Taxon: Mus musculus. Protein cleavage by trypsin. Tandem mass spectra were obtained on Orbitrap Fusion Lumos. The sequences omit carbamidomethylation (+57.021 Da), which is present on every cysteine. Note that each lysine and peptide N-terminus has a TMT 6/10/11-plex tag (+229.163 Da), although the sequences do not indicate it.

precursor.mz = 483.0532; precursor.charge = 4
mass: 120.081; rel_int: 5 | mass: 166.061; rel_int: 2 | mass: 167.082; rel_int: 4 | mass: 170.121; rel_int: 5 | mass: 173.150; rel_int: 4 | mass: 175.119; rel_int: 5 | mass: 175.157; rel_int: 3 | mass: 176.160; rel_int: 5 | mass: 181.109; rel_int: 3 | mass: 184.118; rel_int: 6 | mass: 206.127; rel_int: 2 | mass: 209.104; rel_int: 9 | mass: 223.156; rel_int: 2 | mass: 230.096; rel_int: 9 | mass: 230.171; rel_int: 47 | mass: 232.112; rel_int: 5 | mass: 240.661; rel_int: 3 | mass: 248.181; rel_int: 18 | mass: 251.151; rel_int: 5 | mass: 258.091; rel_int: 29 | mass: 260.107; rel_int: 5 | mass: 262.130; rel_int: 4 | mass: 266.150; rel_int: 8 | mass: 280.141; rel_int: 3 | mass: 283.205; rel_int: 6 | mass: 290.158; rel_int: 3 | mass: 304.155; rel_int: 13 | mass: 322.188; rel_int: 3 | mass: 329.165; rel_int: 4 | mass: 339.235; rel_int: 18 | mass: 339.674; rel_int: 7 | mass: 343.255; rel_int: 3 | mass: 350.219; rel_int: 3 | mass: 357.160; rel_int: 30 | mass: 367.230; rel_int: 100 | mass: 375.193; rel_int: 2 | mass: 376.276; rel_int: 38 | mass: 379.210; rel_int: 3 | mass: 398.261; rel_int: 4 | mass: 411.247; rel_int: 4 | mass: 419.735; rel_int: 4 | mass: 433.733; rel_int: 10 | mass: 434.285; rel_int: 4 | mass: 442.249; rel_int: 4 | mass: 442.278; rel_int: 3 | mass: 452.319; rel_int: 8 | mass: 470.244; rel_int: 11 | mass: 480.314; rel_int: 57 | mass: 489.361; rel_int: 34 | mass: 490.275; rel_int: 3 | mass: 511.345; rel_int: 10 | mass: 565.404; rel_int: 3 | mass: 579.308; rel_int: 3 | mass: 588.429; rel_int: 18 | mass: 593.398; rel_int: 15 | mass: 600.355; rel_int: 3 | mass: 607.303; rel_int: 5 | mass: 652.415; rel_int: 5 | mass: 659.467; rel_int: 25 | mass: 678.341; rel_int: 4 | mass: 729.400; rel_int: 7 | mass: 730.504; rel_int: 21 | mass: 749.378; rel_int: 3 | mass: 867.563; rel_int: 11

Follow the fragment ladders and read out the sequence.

The precursor appears at m/z 483.0532 with charge 4+; its neutral mass is 1928.184 Da.

y series (read from the C-terminus; start 19.018, water plus a proton):
y1 376.276: +357.258 = K(+229.16)
y2 489.361: +113.085 = L/I
y3 588.429: +99.068 = V
y4 659.467: +71.038 = A
y5 730.504: +71.037 = A
y6 867.563: +137.059 = H
Interval from the last y ion to the full peptide (MH+): 1061.63 = unidentified residues

b ladder, read from the N-terminal end, beginning with a proton (1.007):
b1 367.230: +366.223 = H with the terminal +229.16
b2 480.314: +113.084 = L/I
b3 593.398: +113.084 = L/I

The complement of y 867.563 lies 469.24 from b 593.398: unidentified residues

Reading, N- to C-terminus: HLL[gap 469.24]HAAVLK (unresolved stretches are given as masses). L is written for L/I.

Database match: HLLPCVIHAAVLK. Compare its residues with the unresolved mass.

PC[+57.0215]VI weighs 469.236, for the gap of 469.24.
Calculated mass 1928.180 Da; observed 1928.184 Da.

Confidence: 0.99
Fragment matches:
367.230	b(1)
480.314	b(2)
230.171	tag ion
376.276	y(1)
489.361	y(2)
357.160	int PCV
258.091	int PC
659.467	y(4)
730.504	y(5)
339.235	a(1)
588.429	y(3)
593.398	b(3)
470.244	int LPCV
867.563	y(6)
230.096	int PC-CO
209.104	int HA
452.319	a(2)
184.118	b(1)^2+
251.151	int IH
232.112	int CV-CO
607.303	int PCVIH
260.107	int CV
434.285	y(6)^2+
678.341	int PCVIHA
181.109	int HA-CO
600.355	b(8)^2+
240.661	b(2)^2+
280.141	int HAA
322.188	int IHA
379.210	int HAAV
350.219	int VIH
565.404	a(3)
223.156	int IH-CO